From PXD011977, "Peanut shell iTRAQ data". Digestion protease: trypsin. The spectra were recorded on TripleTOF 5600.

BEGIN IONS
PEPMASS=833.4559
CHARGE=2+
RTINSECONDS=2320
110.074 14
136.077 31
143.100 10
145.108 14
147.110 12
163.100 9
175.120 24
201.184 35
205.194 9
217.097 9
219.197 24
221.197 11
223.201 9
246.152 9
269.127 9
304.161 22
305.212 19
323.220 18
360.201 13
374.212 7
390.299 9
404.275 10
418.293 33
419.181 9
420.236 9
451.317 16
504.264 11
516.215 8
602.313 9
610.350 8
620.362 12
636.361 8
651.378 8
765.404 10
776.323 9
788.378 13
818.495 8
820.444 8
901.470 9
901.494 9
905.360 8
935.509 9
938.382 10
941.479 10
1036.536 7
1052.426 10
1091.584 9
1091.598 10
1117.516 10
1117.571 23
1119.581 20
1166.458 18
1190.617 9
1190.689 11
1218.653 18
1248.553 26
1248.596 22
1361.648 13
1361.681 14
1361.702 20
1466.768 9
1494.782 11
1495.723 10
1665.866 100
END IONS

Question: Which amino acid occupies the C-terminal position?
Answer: R, that is, arginine.

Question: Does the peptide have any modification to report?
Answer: Yes. Mods: an iTRAQ 8-plex tag on the N-terminus.

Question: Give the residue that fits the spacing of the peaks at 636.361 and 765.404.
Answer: The peaks are 129.043 apart, matching glutamate (E) with residue mass 129.043.

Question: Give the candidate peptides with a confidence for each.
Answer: [iTRAQ8plex]-LMSEIGEIENAR
Confidence: very high

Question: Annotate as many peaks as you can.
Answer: y1 at 175.120, y2 at 246.152, y3 at 360.201, y5 at 602.313, y7 at 788.378, y8 at 901.470, y10 at 1117.516, y11 at 1248.596, b1 at 418.293, b3 at 636.361, b4 at 765.404, b6 at 935.509, a1 at 390.299, p at 1665.866, cleaved tag at 305.212